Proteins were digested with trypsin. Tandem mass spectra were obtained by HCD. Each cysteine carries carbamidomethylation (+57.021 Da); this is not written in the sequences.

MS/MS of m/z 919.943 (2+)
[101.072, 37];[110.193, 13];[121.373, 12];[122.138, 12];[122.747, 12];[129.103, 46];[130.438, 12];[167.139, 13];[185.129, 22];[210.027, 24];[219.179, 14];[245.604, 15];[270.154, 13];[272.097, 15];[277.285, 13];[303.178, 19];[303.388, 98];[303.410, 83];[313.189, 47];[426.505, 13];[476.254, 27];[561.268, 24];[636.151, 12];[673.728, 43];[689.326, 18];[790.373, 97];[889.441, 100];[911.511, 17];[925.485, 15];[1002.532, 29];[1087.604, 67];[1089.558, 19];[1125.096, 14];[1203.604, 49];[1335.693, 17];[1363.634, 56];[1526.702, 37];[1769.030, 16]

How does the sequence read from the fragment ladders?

Neutral precursor mass: 1837.871 Da, from m/z 919.943 at charge 2+.

y ladder, starting at 19.018 for water plus a proton, read from the C-terminus:
y2 303.178: +284.160 = a gap that fits Q + R (order open)
y4 561.268: +258.090 = tentatively E + E
y5 689.326: +128.058 = Q
y6 790.373: +101.047 = T
y7 889.441: +99.068 = V
y8 1002.532: +113.091 = L/I
y9 1089.558: +87.026 = S
y10 1203.604: +114.046 = N
y11 1363.634: +160.030 = C(+57.02)
y12 1526.702: +163.068 = Y
Spacing between the final y ion and MH+: 312.18 = unidentified residues

b series, read from the N-terminus, starting from a proton (1.007):
b2 185.129: +184.122 = a gap that fits A + L/I (order open)
b3 313.189: +128.060 = Q
b4 476.254: +163.065 = Y

Together the steps give [184.122]QYCNSLVTQ[258.090][284.160], with each open stretch written as its mass. Leu and Ile weigh the same, so both are written L.

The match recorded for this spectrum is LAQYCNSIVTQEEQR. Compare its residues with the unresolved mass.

Gap 184.122 -> LA (184.121)
Gap 258.090 -> EE (258.085)
Gap 284.160 -> QR (284.160)
The whole peptide comes to 1837.863 Da, against 1837.871 measured.

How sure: 99%
Peak annotations: 303.18 [y2+], 561.27 [y4+], 689.33 [y5+], 790.37 [y6+], 889.44 [y7+], 1002.53 [y8+], 1089.56 [y9+], 1203.60 [y10+], 1363.63 [y11+], 1526.70 [y12+], 185.13 [b2+], 313.19 [b3+], 476.25 [b4+], 101.07 [immonium Q]